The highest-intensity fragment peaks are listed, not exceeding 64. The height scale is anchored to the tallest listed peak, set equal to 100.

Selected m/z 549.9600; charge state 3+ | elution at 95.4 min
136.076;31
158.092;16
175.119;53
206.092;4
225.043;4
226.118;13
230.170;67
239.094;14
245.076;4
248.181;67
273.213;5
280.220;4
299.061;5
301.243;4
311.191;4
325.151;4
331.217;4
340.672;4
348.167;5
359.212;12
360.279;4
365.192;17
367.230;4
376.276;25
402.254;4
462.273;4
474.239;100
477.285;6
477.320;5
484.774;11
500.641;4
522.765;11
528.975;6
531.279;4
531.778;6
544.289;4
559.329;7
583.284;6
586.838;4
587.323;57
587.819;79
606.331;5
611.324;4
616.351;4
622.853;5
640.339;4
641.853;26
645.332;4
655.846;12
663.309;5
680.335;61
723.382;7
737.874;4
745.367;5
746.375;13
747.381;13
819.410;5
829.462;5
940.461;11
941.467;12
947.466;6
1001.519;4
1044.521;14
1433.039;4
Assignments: 175.119: y1; 583.284: y5; 680.335: y6; 340.672: y6 2+; 531.279: y9 2+; 587.819: y10 2+; 645.332: y11 2+; 359.212: b1; 474.239: b2; 587.323: b3; 484.774: b6 2+; 655.846: b10 2+; 158.092: y1-NH3; 663.309: y6-NH3; 819.410: y7-NH3; 947.466: y8-NH3; 1044.521: y9-NH3; 522.765: y9-NH3 2+; 611.324: b9-H2O 2+; 331.217: a1; 559.329: a3; 544.289: p-NH3 3+; 226.118: int PQ; 136.076: imm(Y); 230.170: whole tag
First choice: (+229.16)-EDLPQRPSSAYR [very strong, 99%]
Modified residues: a TMT 6/10/11-plex tag on the N-terminus
Molecular formula: C68[13C]4H115N20[15N]O23
Precursor error: +0.1 ppm
Bond coverage: 7 of 11
Protein match: Protein TANC2 (TANC2, Q9HCD6)
Precursor neutral mass: 1646.858 Da

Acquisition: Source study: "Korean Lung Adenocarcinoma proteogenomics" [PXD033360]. The sample derives from Homo sapiens. Conditions of this sample: material: lung tissue; clinical group: never-smoker lung adenocarcinoma without EGFR or ALK alteration; extract: tryptic peptides, high-pH reversed-phase fraction, global proteome; fraction: 15. Cleavage enzyme: trypsin. Note that the data were acquired on Q Exactive with HCD fragmentation.